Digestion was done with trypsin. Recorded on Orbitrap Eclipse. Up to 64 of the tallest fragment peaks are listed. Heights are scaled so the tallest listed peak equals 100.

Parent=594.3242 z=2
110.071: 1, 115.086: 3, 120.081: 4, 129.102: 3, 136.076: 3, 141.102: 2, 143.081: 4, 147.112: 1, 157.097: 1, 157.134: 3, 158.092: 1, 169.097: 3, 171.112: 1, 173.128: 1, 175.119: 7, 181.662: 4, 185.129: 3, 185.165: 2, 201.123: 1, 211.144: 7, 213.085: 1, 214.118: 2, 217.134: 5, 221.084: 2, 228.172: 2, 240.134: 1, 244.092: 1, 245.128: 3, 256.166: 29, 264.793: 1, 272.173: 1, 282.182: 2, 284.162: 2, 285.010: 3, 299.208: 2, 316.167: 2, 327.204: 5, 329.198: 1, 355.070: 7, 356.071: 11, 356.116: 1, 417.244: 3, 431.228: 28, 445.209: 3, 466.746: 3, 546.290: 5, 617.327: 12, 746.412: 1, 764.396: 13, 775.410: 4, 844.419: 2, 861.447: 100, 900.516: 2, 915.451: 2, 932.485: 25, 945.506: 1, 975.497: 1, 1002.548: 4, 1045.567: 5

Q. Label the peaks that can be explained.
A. 175.119 [y1], 417.244 [y3], 546.290 [y4], 617.327 [y5], 764.396 [y6], 861.447 [y7], 431.228 [y7++], 932.485 [y8], 466.746 [y8++], 1045.567 [y9], 143.081 [b2], 256.166 [b3], 327.204 [b4], 158.092 [y1-NH3], 844.419 [y7-NH3], 915.451 [y8-NH3], 115.086 [a2], 228.172 [a3], 299.208 [a4], 141.102 [internal AP-CO], 157.134 [internal AI-CO], 169.097 [internal AP], 185.129 [internal AI], 217.134 [internal PF-CO], 245.128 [internal PF], 282.182 [internal IAP], 316.167 [internal APF], 445.209 [internal PFAE], 120.081 [immonium F]

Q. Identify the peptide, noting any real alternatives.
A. AAIAPFAELER (prob. 0.99)

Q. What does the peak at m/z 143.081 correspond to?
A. The peak at m/z 143.081 is assigned to b2, which represents the first 2 residues (AA), charge 1+.

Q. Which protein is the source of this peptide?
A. DNA 3'-5' helicase XPB (XPB, O53873), residues 28 to 38.